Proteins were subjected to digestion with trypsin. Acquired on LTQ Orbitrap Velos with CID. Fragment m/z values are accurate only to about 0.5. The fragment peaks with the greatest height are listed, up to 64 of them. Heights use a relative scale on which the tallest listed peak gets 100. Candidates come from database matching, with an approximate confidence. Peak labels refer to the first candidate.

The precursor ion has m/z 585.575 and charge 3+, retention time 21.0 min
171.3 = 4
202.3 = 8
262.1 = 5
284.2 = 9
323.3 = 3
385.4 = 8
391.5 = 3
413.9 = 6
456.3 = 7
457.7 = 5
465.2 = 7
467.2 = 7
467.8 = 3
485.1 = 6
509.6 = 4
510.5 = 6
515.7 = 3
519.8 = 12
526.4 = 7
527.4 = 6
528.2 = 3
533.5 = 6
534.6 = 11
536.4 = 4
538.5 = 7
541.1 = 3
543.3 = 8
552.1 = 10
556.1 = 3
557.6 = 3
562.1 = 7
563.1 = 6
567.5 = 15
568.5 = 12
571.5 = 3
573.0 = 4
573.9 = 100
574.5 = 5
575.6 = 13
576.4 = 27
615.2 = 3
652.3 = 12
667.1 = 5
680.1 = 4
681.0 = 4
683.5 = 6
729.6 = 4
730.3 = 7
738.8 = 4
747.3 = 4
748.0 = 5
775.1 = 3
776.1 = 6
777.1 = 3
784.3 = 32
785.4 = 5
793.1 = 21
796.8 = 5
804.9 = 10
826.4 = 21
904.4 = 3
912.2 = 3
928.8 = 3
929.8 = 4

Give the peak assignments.
262.1 y2 +DK | 652.3 y5 +NFE | 826.4 y6 +C(pam) | 681.0 y12²⁺ | 793.1 y14²⁺ +SH | 171.3 b2 +AV | 526.4 b5 +SHM | 552.1 b11²⁺ | 804.9 b15²⁺ | 534.6 y9-H2O²⁺ | 784.3 y14-H2O²⁺ or y14-NH3²⁺

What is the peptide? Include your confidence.
1) AVSHMGSDGSC(pam)NFEDK - 0.90

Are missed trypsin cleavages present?
Missed sites: 0.